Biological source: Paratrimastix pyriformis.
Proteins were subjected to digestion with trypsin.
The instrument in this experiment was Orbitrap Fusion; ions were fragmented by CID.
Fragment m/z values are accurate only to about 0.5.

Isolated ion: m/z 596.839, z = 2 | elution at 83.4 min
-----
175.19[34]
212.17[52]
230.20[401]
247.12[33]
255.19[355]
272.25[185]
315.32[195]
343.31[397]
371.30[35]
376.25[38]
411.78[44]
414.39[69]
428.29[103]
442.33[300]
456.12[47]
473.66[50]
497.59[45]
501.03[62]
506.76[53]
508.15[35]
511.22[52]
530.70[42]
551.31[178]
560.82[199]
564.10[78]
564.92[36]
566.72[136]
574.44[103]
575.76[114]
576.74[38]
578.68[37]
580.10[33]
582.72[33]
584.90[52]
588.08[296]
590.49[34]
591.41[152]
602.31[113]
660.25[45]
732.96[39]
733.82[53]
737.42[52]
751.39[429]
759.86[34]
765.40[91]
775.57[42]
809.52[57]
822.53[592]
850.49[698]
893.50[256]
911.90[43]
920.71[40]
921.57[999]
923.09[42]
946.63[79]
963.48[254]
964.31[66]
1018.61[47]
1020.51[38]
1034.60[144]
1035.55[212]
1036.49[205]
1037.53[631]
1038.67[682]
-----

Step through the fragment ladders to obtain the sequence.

The neutral mass is 1191.663 Da for the 2+ precursor at m/z 596.839.

Here is the y series, read from the C-terminus and starting from water plus a proton (19.018):
y1 175.19: +156.17 = R
y2 272.25: +97.06 = P
y3 371.30: +99.05 = V
y4 428.29: +56.99 = G
y5 591.41: +163.12 = Y
y6 751.39: +159.98 = C(+57.02)
y7 850.49: +99.10 = V
Final y -> MH+: 342.18 = L/I with the terminal +229.16

b series, read from the N-terminus, beginning at a proton (1.007):
b1 343.31: +342.30 = L/I with the terminal +229.16
b2 442.33: +99.02 = V
b3 602.31: +159.98 = C(+57.02)
b4 765.40: +163.09 = Y
b5 822.53: +57.13 = G
b6 921.57: +99.04 = V
b7 1018.61: +97.04 = P
From the last b ion up to MH+ less water: 156.05 = R

The sequence assigned to this spectrum is (tmt)-LVC(cam)YGVPR, and its computed mass is 1191.664 Da. Caveat: nothing in these steps tells L from I.

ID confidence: very high, 99%
Fragment annotation:
ion	m/z
y1	175.19
y2-NH3	255.19
y2	272.25
a1	315.32
b1	343.31
y3	371.30
y6^2+	376.25
a2	414.39
y4	428.29
b2	442.33
a3	574.44
p-H2O^2+	588.08
y5	591.41
b3	602.31
y6	751.39
b4	765.40
b5	822.53
y7	850.49
b6	921.57
b7	1018.61